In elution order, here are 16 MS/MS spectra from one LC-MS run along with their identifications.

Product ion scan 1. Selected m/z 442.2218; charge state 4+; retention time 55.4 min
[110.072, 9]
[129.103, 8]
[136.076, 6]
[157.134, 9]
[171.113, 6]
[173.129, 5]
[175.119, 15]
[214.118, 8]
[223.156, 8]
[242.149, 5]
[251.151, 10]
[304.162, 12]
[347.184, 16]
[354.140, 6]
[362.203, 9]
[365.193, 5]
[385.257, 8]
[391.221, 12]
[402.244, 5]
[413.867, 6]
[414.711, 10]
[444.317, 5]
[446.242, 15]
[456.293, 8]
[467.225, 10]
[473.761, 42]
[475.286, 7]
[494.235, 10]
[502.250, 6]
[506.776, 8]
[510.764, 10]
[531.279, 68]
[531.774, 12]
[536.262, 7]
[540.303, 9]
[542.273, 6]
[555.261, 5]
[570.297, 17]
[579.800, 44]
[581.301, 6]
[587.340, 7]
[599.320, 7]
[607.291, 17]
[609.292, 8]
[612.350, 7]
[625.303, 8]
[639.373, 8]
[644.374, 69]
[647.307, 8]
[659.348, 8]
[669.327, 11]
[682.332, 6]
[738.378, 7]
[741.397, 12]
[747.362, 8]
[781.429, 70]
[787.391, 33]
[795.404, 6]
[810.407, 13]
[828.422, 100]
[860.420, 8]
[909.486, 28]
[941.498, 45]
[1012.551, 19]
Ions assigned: y1+ 175.119 | y2+ 304.162 | y7++ 473.761 | y8++ 531.279 | y9++ 579.800 | b2+ 251.151 | b3+ 365.193 | b4+ 494.235 | y5-NH3+ 669.327 | y6-H2O+ 781.429 | y6-H2O++ 391.221 | b3-H2O+ 347.184 | a2+ 223.156 | H immonium 110.072
First choice: HINENPDFIRPEER
ID confidence: 0.99
Taxon: Toxoplasma gondii

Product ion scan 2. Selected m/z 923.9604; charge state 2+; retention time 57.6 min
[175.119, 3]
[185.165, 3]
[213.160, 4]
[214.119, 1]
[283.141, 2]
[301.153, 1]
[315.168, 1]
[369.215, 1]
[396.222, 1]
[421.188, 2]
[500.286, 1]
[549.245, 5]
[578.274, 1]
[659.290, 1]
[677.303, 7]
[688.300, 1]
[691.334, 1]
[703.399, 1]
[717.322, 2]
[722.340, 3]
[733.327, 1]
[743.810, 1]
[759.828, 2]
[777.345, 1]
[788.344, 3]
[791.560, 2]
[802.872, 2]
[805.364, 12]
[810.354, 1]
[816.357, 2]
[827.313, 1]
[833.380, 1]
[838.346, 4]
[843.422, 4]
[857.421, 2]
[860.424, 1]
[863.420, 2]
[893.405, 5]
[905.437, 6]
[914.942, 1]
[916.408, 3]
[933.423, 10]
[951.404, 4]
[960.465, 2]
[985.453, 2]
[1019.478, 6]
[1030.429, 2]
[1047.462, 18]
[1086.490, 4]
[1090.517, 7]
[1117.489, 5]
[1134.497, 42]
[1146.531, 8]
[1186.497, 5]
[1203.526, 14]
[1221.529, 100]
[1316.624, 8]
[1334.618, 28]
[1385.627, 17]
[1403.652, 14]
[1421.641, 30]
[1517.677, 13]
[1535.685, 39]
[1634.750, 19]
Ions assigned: y1+ 175.119 | y3+ 421.188 | y4+ 549.245 | y5+ 677.303 | y6+ 805.364 | y7+ 933.423 | y8+ 1047.462 | y9+ 1134.497 | y10+ 1221.529 | y11+ 1334.618 | y12+ 1421.641 | y13+ 1535.685 | y14+ 1634.750 | b2+ 213.160 | y5-H2O+ 659.290 | y6-NH3+ 788.344 | y8-NH3+ 1030.429 | y10-H2O+ 1203.526 | y13-H2O+ 1517.677 | y13-NH3++ 759.828 | a2+ 185.165 | int(VN) 214.119 | int(VNS-H2O) 283.141 | int(VNS) 301.153 | int(NSL) 315.168
First choice: LVVNSLSSNQQQQMDR
ID confidence: 0.99
Taxon: Toxoplasma gondii

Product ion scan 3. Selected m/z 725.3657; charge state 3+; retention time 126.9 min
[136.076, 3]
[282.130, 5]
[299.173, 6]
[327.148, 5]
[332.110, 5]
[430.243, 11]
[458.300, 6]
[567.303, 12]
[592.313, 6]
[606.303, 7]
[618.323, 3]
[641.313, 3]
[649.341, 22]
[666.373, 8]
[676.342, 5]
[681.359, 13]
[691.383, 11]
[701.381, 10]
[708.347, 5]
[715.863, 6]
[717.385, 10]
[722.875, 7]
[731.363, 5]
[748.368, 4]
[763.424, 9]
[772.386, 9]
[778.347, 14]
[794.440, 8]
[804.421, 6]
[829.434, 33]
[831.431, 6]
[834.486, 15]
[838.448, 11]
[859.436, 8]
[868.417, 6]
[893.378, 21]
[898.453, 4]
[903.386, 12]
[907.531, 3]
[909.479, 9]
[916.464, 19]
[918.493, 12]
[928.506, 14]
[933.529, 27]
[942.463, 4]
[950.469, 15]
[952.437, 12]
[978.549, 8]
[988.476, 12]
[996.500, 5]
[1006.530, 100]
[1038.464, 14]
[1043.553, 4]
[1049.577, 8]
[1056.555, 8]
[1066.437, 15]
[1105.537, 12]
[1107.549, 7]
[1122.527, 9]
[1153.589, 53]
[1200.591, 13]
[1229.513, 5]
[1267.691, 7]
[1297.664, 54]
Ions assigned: y4+ 430.243 | y5+ 567.303 | y6+ 666.373 | y7+ 829.434 | y8+ 928.506 | y9+ 1056.555 | y12+ 1297.664 | y12++ 649.341 | y13++ 722.875 | b7-H2O+ 641.313 | Y immonium 136.076
First choice: AGPTQGFAFPGSQVYVHPASR
ID confidence: 0.90
Taxon: Toxoplasma gondii

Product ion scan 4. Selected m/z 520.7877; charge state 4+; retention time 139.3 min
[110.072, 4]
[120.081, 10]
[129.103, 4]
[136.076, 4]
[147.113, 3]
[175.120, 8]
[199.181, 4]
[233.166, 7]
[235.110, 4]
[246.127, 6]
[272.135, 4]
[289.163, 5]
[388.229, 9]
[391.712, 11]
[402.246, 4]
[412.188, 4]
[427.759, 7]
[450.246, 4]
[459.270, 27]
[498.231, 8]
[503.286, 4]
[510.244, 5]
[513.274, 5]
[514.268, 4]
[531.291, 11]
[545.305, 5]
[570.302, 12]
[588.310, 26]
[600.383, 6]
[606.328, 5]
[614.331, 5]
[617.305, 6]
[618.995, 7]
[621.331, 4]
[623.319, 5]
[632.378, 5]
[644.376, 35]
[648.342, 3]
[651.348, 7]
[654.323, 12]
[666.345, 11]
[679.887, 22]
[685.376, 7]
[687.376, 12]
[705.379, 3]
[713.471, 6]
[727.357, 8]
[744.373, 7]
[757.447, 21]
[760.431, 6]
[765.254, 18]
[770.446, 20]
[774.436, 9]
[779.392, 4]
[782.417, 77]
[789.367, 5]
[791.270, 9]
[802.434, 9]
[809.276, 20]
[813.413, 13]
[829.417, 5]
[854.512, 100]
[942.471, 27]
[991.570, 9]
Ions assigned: y1+ 175.120 | y3+ 402.246 | y4+ 531.291 | y5+ 644.376 | y7+ 854.512 | y7++ 427.759 | y8+ 991.570 | y11+++ 450.246 | y4-H2O+ 513.274 | y4-NH3+ 514.268 | a2+ 199.181 | H immonium 110.072 | F immonium 120.081
First choice: ILDFDKQTQHPLLENLR
ID confidence: 0.98

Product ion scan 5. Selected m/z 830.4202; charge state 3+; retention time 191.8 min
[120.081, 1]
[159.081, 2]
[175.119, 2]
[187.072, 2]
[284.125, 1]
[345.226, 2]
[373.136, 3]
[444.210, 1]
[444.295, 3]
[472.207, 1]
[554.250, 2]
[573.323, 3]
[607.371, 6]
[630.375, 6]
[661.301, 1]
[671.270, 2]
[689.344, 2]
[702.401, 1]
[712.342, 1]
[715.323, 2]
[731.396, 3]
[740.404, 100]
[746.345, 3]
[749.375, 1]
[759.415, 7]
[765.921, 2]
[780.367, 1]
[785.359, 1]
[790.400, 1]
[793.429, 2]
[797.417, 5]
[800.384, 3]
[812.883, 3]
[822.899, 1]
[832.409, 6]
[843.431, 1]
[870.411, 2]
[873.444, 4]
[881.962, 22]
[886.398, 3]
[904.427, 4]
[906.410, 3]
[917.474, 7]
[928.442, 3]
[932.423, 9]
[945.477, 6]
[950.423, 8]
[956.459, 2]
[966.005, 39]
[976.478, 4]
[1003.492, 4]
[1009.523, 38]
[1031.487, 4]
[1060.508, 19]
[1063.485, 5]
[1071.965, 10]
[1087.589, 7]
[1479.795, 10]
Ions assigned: y1+ 175.119 | y4+ 607.371 | y6+ 793.429 | y12+ 1479.795 | y12++ 740.404 | y15++ 881.962 | y16++ 917.474 | y17++ 966.005 | y18++ 1009.523 | b2+ 187.072 | b4+ 373.136 | b5+ 472.207 | y8-NH3+ 976.478 | y12-H2O++ 731.396 | y15-NH3++ 873.444 | a5+ 444.210 | int(PAD) 284.125
First choice: DAEGVSPAPADPYLLAEADYLRR
ID confidence: 0.90
Taxon: Toxoplasma gondii

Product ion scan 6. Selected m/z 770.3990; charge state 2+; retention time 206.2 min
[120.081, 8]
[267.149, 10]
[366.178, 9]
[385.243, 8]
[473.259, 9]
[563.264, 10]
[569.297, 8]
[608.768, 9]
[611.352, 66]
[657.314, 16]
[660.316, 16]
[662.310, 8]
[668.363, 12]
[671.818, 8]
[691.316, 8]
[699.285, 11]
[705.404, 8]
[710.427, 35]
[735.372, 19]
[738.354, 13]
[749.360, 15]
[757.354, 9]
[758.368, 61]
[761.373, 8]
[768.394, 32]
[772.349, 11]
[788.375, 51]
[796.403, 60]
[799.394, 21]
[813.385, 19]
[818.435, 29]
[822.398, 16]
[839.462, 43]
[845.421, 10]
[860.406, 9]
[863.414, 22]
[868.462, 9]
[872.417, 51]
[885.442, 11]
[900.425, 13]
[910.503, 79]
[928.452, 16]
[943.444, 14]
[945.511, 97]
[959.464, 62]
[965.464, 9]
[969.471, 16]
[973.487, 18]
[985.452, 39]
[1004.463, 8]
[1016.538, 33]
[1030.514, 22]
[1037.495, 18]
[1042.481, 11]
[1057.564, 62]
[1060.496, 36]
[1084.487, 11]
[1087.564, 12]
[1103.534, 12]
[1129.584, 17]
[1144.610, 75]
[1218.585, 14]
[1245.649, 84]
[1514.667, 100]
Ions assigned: y5+ 611.352 | y6+ 710.427 | y7+ 839.462 | y8+ 910.503 | y9+ 1057.564 | y10+ 1144.610 | y11+ 1245.649 | a2+ 267.149 | F immonium 120.081
First choice: FFTSFAEVPEPLR
ID confidence: 0.99
Taxon: Toxoplasma gondii

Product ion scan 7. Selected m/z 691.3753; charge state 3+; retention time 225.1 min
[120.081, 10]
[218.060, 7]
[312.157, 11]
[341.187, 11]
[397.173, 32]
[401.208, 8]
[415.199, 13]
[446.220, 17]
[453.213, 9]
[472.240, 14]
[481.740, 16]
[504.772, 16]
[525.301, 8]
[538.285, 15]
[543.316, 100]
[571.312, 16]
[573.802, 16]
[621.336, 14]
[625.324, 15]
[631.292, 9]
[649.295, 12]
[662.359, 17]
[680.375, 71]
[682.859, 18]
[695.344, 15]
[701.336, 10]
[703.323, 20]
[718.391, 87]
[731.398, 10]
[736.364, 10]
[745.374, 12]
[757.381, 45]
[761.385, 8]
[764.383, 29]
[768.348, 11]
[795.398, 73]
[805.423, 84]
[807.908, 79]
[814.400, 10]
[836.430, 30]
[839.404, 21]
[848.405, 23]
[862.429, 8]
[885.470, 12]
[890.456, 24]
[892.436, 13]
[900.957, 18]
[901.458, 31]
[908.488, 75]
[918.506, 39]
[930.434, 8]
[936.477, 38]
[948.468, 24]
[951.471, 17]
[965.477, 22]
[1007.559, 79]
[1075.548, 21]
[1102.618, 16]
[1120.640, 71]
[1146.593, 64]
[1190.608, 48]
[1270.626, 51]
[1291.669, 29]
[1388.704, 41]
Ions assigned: y5+ 621.336 | y6+ 718.391 | y7+ 805.423 | y8+ 918.506 | y12+ 1190.608 | y13+ 1291.669 | y14+ 1388.704 | b4+ 401.208 | b5+ 472.240 | b6+ 571.312 | b3-H2O+ 312.157 | a6+ 543.316 | F immonium 120.081
First choice: DTLAAVIPTGGGTLSPGFLER
ID confidence: 0.99

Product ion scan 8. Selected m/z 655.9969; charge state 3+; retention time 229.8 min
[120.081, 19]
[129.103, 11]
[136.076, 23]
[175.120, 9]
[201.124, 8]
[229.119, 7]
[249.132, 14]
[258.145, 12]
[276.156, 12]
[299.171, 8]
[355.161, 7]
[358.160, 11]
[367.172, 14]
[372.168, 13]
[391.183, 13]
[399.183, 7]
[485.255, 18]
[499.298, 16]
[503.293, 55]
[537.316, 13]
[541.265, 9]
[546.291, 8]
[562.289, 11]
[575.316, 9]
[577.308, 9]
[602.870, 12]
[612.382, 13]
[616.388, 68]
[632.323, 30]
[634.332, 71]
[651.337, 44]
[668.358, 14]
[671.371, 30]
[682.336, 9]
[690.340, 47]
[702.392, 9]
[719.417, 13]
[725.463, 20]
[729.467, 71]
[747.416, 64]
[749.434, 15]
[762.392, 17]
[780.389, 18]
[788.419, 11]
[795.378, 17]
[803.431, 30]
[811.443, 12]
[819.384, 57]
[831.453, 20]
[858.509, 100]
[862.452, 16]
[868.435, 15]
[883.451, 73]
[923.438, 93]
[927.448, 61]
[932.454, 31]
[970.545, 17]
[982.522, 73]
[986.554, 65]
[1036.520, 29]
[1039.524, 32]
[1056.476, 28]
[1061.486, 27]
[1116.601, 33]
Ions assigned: y2+ 276.156 | y3+ 391.183 | y5+ 651.337 | y7+ 927.448 | b3+ 367.172 | b5+ 577.308 | b6+ 634.332 | b7+ 747.416 | b9+ 1039.524 | y1-H2O+ 129.103 | y2-H2O+ 258.145 | a7+ 719.417 | int(LDE) 358.160 | F immonium 120.081 | Y immonium 136.076
First choice: HQTPIGLYEFEFLDEK
ID confidence: 0.90
Taxon: Toxoplasma gondii

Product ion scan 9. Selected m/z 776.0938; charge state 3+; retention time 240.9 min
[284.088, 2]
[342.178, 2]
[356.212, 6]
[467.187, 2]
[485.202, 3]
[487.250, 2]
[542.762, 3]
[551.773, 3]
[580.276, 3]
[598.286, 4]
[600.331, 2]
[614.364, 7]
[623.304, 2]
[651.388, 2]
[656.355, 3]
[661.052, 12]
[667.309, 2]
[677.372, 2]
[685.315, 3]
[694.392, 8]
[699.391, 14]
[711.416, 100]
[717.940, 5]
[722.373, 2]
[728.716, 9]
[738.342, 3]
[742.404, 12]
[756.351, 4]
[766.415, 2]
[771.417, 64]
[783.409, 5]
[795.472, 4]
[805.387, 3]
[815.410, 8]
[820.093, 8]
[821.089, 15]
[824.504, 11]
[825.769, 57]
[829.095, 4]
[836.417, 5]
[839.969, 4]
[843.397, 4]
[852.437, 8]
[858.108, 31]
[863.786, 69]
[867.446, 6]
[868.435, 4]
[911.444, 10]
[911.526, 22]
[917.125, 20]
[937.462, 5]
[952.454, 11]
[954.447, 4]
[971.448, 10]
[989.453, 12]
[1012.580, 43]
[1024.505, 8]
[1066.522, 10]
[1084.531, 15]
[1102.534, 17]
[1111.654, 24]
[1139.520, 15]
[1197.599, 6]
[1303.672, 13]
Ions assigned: y6+ 614.364 | y7+ 711.416 | y7++ 356.212 | y8+ 824.504 | y9+ 911.526 | y10+ 1012.580 | y11+ 1111.654 | b10+ 989.453 | b11+ 1102.534 | y7-NH3+ 694.392 | b5-H2O+ 485.202 | b6-H2O+ 598.286 | b7-H2O+ 685.315 | b8-H2O+ 756.351 | b9-H2O+ 843.397 | b10-H2O+ 971.448 | b11-H2O+ 1084.531 | b12-H2O+ 1197.599
First choice: ENTGTLSASQLLVTSLPPIAASR
ID confidence: 0.90

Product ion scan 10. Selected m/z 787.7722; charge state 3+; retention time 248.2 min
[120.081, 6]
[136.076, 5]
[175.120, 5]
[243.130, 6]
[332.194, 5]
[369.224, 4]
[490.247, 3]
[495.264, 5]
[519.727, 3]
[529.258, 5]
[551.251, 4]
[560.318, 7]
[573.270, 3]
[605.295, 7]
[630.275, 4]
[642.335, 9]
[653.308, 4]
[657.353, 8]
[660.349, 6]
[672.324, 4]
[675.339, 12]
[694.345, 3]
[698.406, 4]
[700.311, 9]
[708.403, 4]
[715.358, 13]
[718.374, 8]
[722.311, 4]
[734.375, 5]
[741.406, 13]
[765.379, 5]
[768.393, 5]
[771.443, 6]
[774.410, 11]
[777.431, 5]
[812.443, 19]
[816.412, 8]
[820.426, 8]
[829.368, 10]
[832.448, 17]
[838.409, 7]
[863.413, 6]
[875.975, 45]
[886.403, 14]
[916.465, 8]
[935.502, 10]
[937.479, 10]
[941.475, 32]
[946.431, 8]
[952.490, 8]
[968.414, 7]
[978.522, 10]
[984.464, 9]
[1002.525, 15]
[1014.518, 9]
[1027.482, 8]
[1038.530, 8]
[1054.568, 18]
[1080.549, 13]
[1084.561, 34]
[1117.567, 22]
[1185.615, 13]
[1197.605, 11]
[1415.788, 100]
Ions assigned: y3+ 332.194 | y6+ 605.295 | y7+ 718.374 | y9+ 978.522 | y14+ 1415.788 | y17++ 875.975 | b8+ 708.403 | y20-NH3++ 1002.525 | b6-NH3+ 495.264 | F immonium 120.081
First choice: VGLANGVPTHPGLGLFLLSADGQK
ID confidence: 0.90
Taxon: Toxoplasma gondii
Likely interfering peptide: YDGNHIPGSPLQFYVDAINSR, 3+, precursor 788.39. Ions: y1+ 175.120 | y5+ 560.318 | y6+ 675.339 | y7+ 774.410 | y8+ 937.479

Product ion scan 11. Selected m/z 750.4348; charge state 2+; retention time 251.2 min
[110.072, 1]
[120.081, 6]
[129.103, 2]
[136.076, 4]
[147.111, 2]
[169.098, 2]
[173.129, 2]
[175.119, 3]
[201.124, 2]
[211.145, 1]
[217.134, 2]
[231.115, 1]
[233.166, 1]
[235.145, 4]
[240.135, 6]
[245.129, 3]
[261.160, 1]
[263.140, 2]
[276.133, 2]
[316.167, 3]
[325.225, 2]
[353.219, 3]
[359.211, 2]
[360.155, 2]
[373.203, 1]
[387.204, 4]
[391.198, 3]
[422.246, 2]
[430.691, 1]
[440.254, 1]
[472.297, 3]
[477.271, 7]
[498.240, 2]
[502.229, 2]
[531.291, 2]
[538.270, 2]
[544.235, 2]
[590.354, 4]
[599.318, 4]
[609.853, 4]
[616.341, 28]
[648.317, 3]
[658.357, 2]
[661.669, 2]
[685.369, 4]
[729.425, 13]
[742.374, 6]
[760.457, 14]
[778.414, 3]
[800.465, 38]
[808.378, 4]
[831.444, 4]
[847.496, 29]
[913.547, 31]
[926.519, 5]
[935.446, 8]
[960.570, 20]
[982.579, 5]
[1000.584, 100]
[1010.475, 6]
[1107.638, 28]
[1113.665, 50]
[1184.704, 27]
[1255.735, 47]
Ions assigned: y1+ 175.119 | y6+ 616.341 | y7+ 729.425 | y8+ 800.465 | y9+ 913.547 | y10+ 1000.584 | y11+ 1113.665 | y12+ 1184.704 | y13+ 1255.735 | b2+ 245.129 | b3+ 316.167 | b4+ 387.204 | y6-NH3+ 599.318 | y10-H2O+ 982.579 | a2+ 217.134 | a4+ 359.211 | int(PA) 169.098 | int(LS-CO) 173.129 | int(LS) 201.124 | int(LP) 211.145 | int(PAA) 240.135 | int(PAAL) 353.219 | int(PAALS) 440.254 | F immonium 120.081
First choice: FPAALSLALPSLSGR
ID confidence: 0.99

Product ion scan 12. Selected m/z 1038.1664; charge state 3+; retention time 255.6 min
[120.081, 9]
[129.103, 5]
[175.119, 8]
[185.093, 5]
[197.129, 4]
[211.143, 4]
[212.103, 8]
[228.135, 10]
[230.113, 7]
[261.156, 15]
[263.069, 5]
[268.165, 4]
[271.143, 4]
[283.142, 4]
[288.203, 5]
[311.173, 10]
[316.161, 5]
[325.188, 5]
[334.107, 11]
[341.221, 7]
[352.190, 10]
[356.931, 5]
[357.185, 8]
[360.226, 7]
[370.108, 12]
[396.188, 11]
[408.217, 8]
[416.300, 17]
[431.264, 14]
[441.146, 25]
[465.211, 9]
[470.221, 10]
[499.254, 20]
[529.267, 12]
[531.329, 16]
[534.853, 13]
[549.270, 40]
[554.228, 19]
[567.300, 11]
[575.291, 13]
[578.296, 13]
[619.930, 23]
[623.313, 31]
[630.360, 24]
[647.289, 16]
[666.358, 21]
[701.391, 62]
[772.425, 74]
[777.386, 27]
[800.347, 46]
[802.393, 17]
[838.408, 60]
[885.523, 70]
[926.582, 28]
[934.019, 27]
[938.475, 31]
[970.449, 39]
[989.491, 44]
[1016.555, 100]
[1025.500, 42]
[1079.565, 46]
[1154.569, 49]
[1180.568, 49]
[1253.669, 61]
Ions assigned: y2+ 261.156 | y3+ 360.226 | y4+ 431.264 | y6+ 630.360 | y7+ 701.391 | y8+ 772.425 | y9+ 885.523 | y10+ 1016.555 | b9+ 1025.500 | y1-H2O+ 129.103 | b4-H2O+ 396.188 | b6-H2O+ 623.313 | int(AAQ) 271.143 | F immonium 120.081
First choice: EGLNQVQQQTDQFFSM[Oxidation]QAMLAAAQAVNK
ID confidence: 0.90
Taxon: Toxoplasma gondii

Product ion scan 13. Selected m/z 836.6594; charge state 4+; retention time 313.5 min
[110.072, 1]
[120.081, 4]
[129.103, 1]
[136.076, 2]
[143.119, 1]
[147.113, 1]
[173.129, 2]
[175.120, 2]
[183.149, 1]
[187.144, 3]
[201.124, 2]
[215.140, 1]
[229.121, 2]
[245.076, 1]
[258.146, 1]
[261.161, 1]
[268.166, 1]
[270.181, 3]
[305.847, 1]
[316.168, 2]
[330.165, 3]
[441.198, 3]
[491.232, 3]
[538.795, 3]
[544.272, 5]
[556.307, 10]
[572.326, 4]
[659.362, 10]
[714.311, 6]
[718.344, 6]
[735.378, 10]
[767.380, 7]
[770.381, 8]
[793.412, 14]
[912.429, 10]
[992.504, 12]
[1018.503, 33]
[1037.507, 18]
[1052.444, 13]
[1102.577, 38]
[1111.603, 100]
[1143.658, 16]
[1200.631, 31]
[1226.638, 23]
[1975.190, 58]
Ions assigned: y1+ 175.120 | y4+ 572.326 | y5+ 659.362 | y9+ 1111.603 | y9++ 556.307 | y10+ 1226.638 | y17++ 992.504 | y26++++ 770.381 | b7+ 793.412 | b9+ 1037.507 | int(LS-CO) 173.129 | int(TI-CO) 187.144 | int(LS) 201.124 | int(TI) 215.140 | int(DL) 229.121 | int(ED) 245.076 | int(FL) 261.161 | int(PAF) 316.168 | int(LDT) 330.165 | H immonium 110.072 | F immonium 120.081 | Y immonium 136.076
First choice: QHLSDLVEDYC[Carbamidomethyl]PAFLDTIDPQNLSLFHR
ID confidence: 0.90

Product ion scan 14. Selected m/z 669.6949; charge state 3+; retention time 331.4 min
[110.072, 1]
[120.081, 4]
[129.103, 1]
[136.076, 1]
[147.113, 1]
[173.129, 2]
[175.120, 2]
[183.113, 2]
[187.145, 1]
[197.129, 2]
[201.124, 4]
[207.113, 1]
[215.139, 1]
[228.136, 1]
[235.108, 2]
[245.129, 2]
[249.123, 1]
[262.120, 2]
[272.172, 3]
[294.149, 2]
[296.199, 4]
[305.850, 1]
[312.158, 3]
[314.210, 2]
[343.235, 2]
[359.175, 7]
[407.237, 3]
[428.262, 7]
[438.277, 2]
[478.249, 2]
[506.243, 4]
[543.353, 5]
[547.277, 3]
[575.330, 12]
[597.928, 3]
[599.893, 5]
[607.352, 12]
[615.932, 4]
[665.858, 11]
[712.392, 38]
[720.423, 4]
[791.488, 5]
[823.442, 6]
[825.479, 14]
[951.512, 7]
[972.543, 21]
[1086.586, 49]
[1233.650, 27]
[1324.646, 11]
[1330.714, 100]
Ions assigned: y1+ 175.120 | y2+ 272.172 | y4+ 428.262 | y5+ 575.330 | y6+ 712.392 | y7+ 825.479 | y8+ 972.543 | y9+ 1086.586 | y10+ 1233.650 | y11+ 1330.714 | y11++ 665.858 | b2+ 201.124 | b2-H2O+ 183.113 | b3-H2O+ 312.158 | a2+ 173.129 | int(VP) 197.129 | int(FS-CO) 207.113 | int(FS) 235.108 | int(PF) 245.129 | int(FN) 262.120 | int(PFN) 359.175 | int(PFNF) 506.243 | H immonium 110.072 | F immonium 120.081
First choice: LSEFSLPFNFIHFGVPR
ID confidence: 0.90
Taxon: Toxoplasma gondii

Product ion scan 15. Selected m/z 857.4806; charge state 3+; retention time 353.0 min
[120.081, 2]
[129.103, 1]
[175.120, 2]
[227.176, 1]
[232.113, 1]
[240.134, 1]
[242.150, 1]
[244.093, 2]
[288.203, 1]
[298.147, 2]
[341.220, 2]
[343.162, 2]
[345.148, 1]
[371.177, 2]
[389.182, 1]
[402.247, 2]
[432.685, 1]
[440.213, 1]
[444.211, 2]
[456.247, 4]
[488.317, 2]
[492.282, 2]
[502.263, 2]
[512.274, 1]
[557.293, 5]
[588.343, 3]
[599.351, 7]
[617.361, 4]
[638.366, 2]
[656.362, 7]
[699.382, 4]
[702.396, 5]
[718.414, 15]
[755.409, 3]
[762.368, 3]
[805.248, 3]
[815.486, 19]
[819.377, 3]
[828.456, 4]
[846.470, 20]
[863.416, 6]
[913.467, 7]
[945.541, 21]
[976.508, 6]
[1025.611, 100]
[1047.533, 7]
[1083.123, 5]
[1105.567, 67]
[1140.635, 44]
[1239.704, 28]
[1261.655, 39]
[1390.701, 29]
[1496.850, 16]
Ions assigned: y1+ 175.120 | y3+ 402.247 | y5+ 588.343 | y6+ 702.396 | y7+ 815.486 | y9+ 1025.611 | y10+ 1140.635 | y11+ 1239.704 | y13+ 1496.850 | b4-H2O+ 389.182 | b5-H2O+ 502.263 | int(LL) 227.176 | int(QD) 244.093 | int(LVQ) 341.220 | int(VQD) 343.162 | int(LVQD) 456.247 | F immonium 120.081
First choice: FGTTLLVQDVEKVDPILNSVLNR
ID confidence: 0.90

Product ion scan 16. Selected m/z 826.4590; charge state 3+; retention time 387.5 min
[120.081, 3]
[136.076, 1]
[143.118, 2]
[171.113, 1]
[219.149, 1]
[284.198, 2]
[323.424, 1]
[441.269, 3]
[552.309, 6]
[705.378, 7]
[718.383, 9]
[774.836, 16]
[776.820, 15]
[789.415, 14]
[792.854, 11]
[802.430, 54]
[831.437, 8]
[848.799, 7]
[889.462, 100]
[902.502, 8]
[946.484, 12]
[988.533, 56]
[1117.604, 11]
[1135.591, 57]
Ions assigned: y6+ 705.378 | y7+ 802.430 | y8+ 889.462 | y9+ 988.533 | y10+ 1135.591 | b2+ 171.113 | b3+ 284.198 | b7+ 718.383 | b8+ 789.415 | b9+ 902.502 | y10-H2O+ 1117.604 | a2+ 143.118 | int(LVDL) 441.269 | F immonium 120.081 | Y immonium 136.076
First choice: AVLYEAAALVDLLFVSPSEQTLK
ID confidence: 0.90

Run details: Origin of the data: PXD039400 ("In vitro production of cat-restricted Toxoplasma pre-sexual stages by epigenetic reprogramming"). Species listed for the study: Homo sapiens and Toxoplasma gondii RH. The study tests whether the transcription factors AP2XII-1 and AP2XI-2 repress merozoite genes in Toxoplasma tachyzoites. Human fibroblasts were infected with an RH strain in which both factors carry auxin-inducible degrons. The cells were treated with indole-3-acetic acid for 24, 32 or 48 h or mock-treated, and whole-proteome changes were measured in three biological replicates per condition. Conditions of this sample: strain: RH AP2XII-1 mAID / AP2XI-2 mAID; material: infected human foreskin fibroblast cells; genotype: AP2XII-1 and AP2XI-2 conditional double knockdown (auxin-inducible degron); treatment: indole-3-acetic acid (AP2 depletion); time: 48 h; medium: DMEM with 10% fetal bovine serum. The proteins underwent trypsin digestion. Acquisition instrument: Q Exactive HF.